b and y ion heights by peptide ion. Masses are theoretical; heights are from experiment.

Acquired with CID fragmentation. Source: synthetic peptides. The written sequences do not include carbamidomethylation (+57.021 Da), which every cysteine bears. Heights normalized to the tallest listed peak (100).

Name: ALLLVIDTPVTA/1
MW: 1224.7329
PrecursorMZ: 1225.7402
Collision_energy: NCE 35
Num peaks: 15
387.224 2 y(4)
411.297 5 b(4)
488.271 3 y(5)
510.365 15 b(5)
623.449 15 b(6)
716.383 5 y(7)
738.476 8 b(7)
815.451 2 y(8)
839.524 100 b(8)
928.535 2 y(9)
936.576 5 b(9)
1035.645 27 b(10)
1041.619 2 y(10)
1136.693 36 b(11)
1154.703 1 y(11)

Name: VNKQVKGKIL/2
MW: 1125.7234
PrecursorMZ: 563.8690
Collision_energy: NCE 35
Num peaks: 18
214.119 4 b(2)
245.186 7 y(2)
342.214 5 b(3)
373.281 1 y(3)
430.302 10 y(4)
441.780 24 b(8)^2
457.313 21 y(8)^2
470.272 8 b(4)
498.322 100 b(9)^2
514.335 13 y(9)^2
558.397 8 y(5)
569.341 5 b(5)
657.466 9 y(6)
697.436 7 b(6)
754.457 2 b(7)
785.524 11 y(7)
882.552 12 b(8)
913.619 6 y(8)

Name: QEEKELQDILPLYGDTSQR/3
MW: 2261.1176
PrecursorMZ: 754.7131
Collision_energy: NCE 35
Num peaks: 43
258.108 1 b(2)
303.178 2 y(2)
322.648 1 b(5)^2
379.190 2 b(6)^2
387.151 2 b(3)
390.210 6 y(3)
413.688 3 y(7)^2
443.219 3 b(7)^2
470.230 3 y(8)^2
491.257 9 y(4)
500.733 8 b(8)^2
515.246 2 b(4)
518.757 100 y(9)^2
557.275 44 b(9)^2
575.299 22 y(10)^2
606.284 18 y(5)
613.817 71 b(10)^2
631.841 3 y(11)^2
644.289 3 b(5)
662.343 11 b(11)^2
663.306 53 y(6)
689.354 5 y(12)^2
718.885 26 b(12)^2
800.417 26 b(13)^2
809.925 2 y(14)^2
826.369 34 y(7)
828.928 11 b(14)^2
874.447 1 y(15)^2
885.431 6 b(7)
886.441 5 b(15)^2
936.965 5 b(16)^2
938.494 5 y(16)^2
939.453 6 y(8)
980.481 6 b(17)^2
1000.458 2 b(8)
1003.015 4 y(17)^2
1036.506 95 y(9)
1044.510 5 b(18)^2
1067.537 3 y(18)^2
1113.542 15 b(9)
1149.590 6 y(10)
1226.626 29 b(10)
1262.674 1 y(11)

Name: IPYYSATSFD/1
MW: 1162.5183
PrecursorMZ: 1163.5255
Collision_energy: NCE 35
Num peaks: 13
374.207 2 b(3)
469.193 5 y(4)
537.271 15 b(4)
540.230 2 y(5)
624.303 12 b(5)
627.262 8 y(6)
695.340 26 b(6)
790.325 21 y(7)
796.388 21 b(7)
883.420 21 b(8)
953.389 4 y(8)
1030.488 100 b(9)
1050.442 31 y(9)

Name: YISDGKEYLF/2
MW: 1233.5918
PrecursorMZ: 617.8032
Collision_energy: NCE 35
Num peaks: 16
277.155 25 b(2)
279.170 6 y(2)
364.187 4 b(3)
479.214 9 b(4)
479.729 2 y(8)^2
535.264 24 b(9)^2
536.235 2 b(5)
571.276 2 y(4)
664.330 3 b(6)
756.393 7 y(6)
793.373 10 b(7)
871.420 7 y(7)
956.436 19 b(8)
958.452 100 y(8)
1069.520 40 b(9)
1071.536 2 y(9)

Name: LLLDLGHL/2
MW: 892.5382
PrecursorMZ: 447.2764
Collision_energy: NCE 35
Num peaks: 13
227.175 40 b(2)
326.182 6 y(3)
334.192 5 y(6)^2
340.259 7 b(3)
381.729 2 b(7)^2
390.734 3 y(7)^2
439.266 7 y(4)
455.286 2 b(4)
554.293 18 y(5)
568.370 4 b(5)
667.377 100 y(6)
762.451 1 b(7)
780.461 4 y(7)

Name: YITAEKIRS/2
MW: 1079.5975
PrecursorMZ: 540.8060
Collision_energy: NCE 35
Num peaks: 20
262.151 6 y(2)
277.155 14 b(2)
352.208 4 y(6)^2
353.692 2 b(6)^2
375.235 12 y(3)
378.202 7 b(3)
402.732 100 y(7)^2
410.234 3 b(7)^2
449.239 3 b(4)
459.274 15 y(8)^2
488.285 68 b(8)^2
503.330 30 y(4)
578.282 3 b(5)
632.373 26 y(5)
703.410 23 y(6)
706.377 3 b(6)
804.457 95 y(7)
819.461 5 b(7)
917.541 1 y(8)
975.562 2 b(8)

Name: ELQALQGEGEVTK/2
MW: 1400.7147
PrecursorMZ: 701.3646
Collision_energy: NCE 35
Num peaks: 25
243.134 2 b(2)
248.160 16 y(2)
347.229 20 y(3)
371.193 7 b(3)
424.211 44 y(8)^2
442.230 11 b(4)
476.271 5 y(4)
480.753 2 y(9)^2
533.293 28 y(5)
555.314 34 b(5)
580.301 42 y(11)^2
636.843 2 y(12)^2
662.336 14 y(6)
683.372 77 b(6)
719.357 100 y(7)
740.394 4 b(7)
847.416 77 y(8)
869.436 16 b(8)
926.458 4 b(9)
960.500 36 y(9)
1031.537 38 y(10)
1055.500 14 b(10)
1154.569 21 b(11)
1159.595 5 y(11)
1255.616 13 b(12)

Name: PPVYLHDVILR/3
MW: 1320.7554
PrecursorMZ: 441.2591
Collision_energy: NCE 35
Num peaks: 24
175.119 5 y(1)
195.113 2 b(2)
201.147 1 y(3)^2
288.203 10 y(2)
294.181 4 b(3)
354.197 48 b(6)^2
376.724 19 y(6)^2
401.287 39 y(3)
411.711 100 b(7)^2
433.266 2 y(7)^2
457.245 4 b(4)
461.245 23 b(8)^2
500.355 38 y(4)
514.798 25 y(8)^2
517.787 6 b(9)^2
564.332 29 y(9)^2
570.329 44 b(5)
612.859 95 y(10)^2
615.382 72 y(5)
707.388 4 b(6)
752.441 9 y(6)
822.414 1 b(7)
865.525 3 y(7)
1028.589 6 y(8)